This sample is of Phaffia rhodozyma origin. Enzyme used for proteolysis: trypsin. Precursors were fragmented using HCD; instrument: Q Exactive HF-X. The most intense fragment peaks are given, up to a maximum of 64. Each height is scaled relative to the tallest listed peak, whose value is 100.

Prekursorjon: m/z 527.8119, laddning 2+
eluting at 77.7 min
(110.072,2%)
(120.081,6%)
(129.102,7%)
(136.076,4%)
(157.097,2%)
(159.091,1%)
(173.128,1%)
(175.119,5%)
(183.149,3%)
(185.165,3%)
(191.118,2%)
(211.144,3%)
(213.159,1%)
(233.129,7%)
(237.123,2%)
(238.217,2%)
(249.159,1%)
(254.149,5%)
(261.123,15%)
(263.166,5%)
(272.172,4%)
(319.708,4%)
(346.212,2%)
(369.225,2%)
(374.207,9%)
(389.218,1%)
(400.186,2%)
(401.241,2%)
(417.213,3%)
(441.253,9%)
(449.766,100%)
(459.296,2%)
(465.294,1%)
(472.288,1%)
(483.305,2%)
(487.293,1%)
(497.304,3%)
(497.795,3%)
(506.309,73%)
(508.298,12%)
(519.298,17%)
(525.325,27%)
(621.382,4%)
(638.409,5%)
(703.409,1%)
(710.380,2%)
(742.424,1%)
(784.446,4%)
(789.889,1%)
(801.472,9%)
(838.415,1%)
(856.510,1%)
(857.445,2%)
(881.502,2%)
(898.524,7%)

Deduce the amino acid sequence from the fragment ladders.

The neutral mass is 1053.609 Da for the 2+ precursor at m/z 527.8119.

y series, reading in from the C-terminus, initial value water plus a proton (19.018):
y1 175.119: +156.101 = R
y2 272.172: +97.053 = P
y4 525.325: +253.153 = a mass that would fit P + R
y5 638.409: +113.084 = L/I
y6 801.472: +163.063 = Y
y7 898.524: +97.052 = P
Gap between the last y ion and the whole peptide (MH+): 156.09 = a mass that would fit R, or G + V

b ladder (N-terminus first), start = proton (1.007):
b? 157.097: +156.090 = a mass that would fit R, or G + V
b? 254.149: +97.052 = P
b? 417.213: +163.064 = Y

The steps fix {156.090}PYL{253.153}PR, where a mass stands for residues that they leave open. Any L could be I.

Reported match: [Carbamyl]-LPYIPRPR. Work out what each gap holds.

156.090 = [Carbamyl]-L (calculated 156.090)
253.153 = PR (calculated 253.154)
Peptide mass: 1053.608 Da (calculated).

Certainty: 85%
Marked peaks: a1 at 129.102 | Y immonium at 136.076 | b1 at 157.097 | y1 at 175.119 | IP-CO internal at 183.149 | IP internal at 211.144 | PY-CO internal at 233.129 | b2 at 254.149 | PY internal at 261.123 | y4++ at 263.166 | y2 at 272.172 | y5++ at 319.708 | PYI internal at 374.207 | a3 at 389.218 | y6++ at 401.241 | b3 at 417.213 | y7-NH3++ at 441.253 | y7++ at 449.766 | y4-NH3 at 508.298 | precursor-NH3++ at 519.298 | y4 at 525.325 | y5-NH3 at 621.382 | y5 at 638.409 | y6-NH3 at 784.446 | y6 at 801.472 | y7-NH3 at 881.502 | y7 at 898.524